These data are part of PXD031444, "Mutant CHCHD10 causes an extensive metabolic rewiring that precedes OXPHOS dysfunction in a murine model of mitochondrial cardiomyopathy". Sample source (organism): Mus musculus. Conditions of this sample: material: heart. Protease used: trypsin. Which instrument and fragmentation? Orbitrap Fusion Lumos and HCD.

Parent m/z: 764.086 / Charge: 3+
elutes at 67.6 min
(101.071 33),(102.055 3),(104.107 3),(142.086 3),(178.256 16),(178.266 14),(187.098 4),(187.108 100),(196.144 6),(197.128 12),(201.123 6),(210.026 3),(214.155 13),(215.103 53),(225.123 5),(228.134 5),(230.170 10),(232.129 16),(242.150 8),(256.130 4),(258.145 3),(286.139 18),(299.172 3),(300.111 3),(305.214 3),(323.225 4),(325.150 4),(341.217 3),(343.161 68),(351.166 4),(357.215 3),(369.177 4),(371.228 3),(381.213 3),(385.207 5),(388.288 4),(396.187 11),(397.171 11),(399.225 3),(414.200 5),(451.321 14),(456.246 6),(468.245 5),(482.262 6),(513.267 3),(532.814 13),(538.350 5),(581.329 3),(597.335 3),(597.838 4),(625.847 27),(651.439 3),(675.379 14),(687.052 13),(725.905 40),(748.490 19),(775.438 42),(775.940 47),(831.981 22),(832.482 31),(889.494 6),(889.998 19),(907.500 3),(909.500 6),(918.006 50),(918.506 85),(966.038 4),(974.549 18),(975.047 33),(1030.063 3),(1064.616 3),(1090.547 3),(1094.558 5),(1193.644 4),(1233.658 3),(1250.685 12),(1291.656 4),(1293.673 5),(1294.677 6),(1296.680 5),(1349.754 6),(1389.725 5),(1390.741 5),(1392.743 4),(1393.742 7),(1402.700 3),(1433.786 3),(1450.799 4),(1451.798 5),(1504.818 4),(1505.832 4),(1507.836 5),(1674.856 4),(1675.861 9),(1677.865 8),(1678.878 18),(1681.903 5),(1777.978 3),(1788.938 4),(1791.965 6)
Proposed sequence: DVQIGDIVTVGEC[Carbamidomethyl]RPLSK[TMTpro] - very strong
Formula: C92[13C]7H169N25[15N]2O32S; Calculated mass: 2289.2323 Da; Explained intensity: 74%; Bond coverage: 15 of 17; Precursor neutral mass: 2289.236 Da; Stretches of unproven order: D1-V2, C13-R14
What each peak is:
101.071	Q immonium
102.055	E immonium
187.108	a2
201.123	VT internal
214.155	QI-CO internal
215.103	b2
228.134	VQ internal
242.150	QI internal
258.145	TVG internal
286.139	IGD internal
299.172	QIG internal
305.214	cleaved tag
325.150	b3-H2O
341.217	VQI internal
343.161	b3
357.215	VTVG internal
385.207	GDIV internal
399.225	IGDI internal
414.200	QIGD internal
451.321	y1
456.246	b4
513.267	b5
532.814	y6^2+
538.350	y2
597.335	y7^2+
597.838	y7^2+ 13C
625.847	y8^2+
651.439	y3
675.379	y9^2+
725.905	y10^2+
748.490	y4
775.438	y11^2+
775.940	y11^2+ 13C
831.981	y12^2+
832.482	y12^2+ 13C
889.494	y13^2+
909.500	y14-NH3^2+
918.006	y14^2+
918.506	y14^2+ 13C
966.038	y15-NH3^2+
974.549	y15^2+
975.047	y15^2+ 13C
1030.063	y16-NH3^2+
1064.616	y6
1233.658	y8-NH3
1250.685	y8
1349.754	y9
1433.786	y10-NH3
1450.799	y10
1451.798	y10 13C
1777.978	y13